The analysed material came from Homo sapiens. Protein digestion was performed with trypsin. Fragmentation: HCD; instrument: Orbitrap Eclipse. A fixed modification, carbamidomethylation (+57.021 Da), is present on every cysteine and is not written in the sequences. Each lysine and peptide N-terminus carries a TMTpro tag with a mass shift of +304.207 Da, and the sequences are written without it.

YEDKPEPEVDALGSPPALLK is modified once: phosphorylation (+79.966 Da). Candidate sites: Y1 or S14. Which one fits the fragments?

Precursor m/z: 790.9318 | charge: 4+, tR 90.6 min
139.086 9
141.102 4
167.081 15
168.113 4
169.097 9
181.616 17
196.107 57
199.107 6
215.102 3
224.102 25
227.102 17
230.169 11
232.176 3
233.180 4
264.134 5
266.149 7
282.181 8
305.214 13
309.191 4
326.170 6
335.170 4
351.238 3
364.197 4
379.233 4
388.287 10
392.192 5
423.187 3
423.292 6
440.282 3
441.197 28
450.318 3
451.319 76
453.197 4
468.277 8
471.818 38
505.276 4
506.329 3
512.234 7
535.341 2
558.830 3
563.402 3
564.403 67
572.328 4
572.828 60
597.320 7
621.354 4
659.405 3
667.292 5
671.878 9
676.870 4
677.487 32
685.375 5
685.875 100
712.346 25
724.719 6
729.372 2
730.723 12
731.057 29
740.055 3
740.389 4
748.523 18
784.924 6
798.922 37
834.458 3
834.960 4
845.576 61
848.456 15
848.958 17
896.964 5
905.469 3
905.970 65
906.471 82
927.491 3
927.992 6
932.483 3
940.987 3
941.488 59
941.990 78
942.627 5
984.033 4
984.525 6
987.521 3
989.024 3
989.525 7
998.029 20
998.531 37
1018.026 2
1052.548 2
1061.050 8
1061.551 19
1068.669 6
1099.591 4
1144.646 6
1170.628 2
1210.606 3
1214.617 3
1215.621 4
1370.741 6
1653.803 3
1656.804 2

The site is S14, and the peptide is written YEDKPEPEVDALGS[Phospho]PPALLK. Take b4 2+ at 572.828, b6 2+ at 685.875 and b10 2+ at 905.970: this evidence fits S14 and not Y1.

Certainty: 0.99
Peak annotations: b6 2+ 685.875, b10 2+ iso1 906.471, b11 2+ iso1 941.990, y1 451.319, y2 564.403, b10 2+ 905.970, y5 845.576, b4 2+ 572.828, b11 2+ 941.488, y6 2+ 471.818, b12 2+ iso1 998.531, b8 2+ 798.922, y3 677.487, internal-PEVD 441.197, b3 712.346, b12 2+ 998.029, y4 748.523, b9 2+ iso1 848.958, internal-PE 227.102, b9 2+ 848.456, intact tag 305.214, internal-PA 169.097, internal-PAL 282.181, b1 468.277, b14-H3PO4 2+ 1061.050, internal-PPA 266.149, b12-NH3 2+ 989.525, b2 597.320, internal-PEVDA 512.234, b4 1144.646, internal-PEV 326.170, b6 1370.741, y5 2+ 423.292, y8-H3PO4 1068.669, internal-PE-CO 199.107, internal-PEPEVD 667.292, y6 942.627, b10-H2O 2+ 896.964, b5 2+ 621.354, b6-H2O 2+ 676.870, internal-PPAL 379.233, internal-PEPE 453.197, internal-PA-CO 141.102, a1 440.282, b11-H2O 2+ 932.483, internal-KPE 659.405, internal-VD 215.102, y7-H3PO4 2+ 506.329, b12-H2O 2+ 989.024, b13-NH3 2+ 1018.026